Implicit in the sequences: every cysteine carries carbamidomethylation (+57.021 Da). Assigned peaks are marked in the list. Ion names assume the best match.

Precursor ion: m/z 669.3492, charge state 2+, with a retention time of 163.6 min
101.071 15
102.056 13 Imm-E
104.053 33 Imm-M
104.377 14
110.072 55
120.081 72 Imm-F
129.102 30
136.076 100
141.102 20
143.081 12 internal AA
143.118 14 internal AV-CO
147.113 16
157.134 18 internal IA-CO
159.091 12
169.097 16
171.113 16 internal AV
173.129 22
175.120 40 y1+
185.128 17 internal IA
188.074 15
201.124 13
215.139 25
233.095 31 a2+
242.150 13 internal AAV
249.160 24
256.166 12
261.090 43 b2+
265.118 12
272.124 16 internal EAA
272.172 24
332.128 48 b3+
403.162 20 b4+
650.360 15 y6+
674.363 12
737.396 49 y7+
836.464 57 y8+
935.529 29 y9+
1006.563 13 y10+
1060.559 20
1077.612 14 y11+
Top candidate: MEAAVVSGIAFSR
Chance of being right: 99%
PTMs: none
Theoretical neutral mass: 1336.6809 Da
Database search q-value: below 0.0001
Source protein: Aspartokinase (L490_1512, A0ABR4R9W2)
Position in protein: 266-278
Species: Bordetella bronchiseptica

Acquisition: The sample derives from Bordetella bronchiseptica. Sample conditions: material: cells; medium: Stainer-Scholte medium. Protease for the digest: trypsin. Instrument | Q Exactive.